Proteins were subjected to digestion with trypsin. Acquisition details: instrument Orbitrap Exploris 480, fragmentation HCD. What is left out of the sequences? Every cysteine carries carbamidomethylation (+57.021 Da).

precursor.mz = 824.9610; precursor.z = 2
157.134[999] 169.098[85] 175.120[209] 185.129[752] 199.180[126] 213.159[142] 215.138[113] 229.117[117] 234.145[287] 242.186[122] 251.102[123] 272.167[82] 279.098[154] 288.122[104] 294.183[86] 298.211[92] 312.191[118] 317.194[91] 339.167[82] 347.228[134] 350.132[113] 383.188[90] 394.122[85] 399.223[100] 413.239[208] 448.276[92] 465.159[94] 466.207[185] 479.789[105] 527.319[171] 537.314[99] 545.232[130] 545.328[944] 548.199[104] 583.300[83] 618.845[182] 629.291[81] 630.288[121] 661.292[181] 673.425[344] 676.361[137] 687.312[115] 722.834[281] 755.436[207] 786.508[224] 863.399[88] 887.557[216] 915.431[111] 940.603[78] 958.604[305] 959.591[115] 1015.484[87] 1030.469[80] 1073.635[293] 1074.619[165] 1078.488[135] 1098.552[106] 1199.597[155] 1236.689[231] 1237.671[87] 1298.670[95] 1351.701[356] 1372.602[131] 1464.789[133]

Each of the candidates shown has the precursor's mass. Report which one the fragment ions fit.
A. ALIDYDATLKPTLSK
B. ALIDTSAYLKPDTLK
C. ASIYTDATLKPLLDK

A

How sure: 99%
Fragment ions:
ion	m/z
y2	234.145
y3	347.228
y4	448.276
y5	545.328
y6	673.425
y7	786.508
y8	887.557
y9	958.604
y10²⁺	537.314
y11	1236.689
y11²⁺	618.845
y12	1351.701
y12²⁺	676.361
y13	1464.789
b2	185.129
b3	298.211
b4	413.239
y5-H2O	527.319
a2	157.134
internal TL	215.138
internal ID	229.117
internal LK	242.186
internal DY-CO	251.102
internal DY	279.098
internal PTL-H2O	294.183
internal PTL	312.191
internal YDA	350.132
internal DYD	394.122
internal PTLS	399.223
internal DYDA	465.159
Probably mixed in: VAHGHDAENVTGANAVVVSTAVTNDNPEVLAAR/4 at m/z 825.42, with y1 175.120, y3 317.194, y7 755.436, b10 1030.469, y10 1098.552, y11 1199.597, y12 1298.670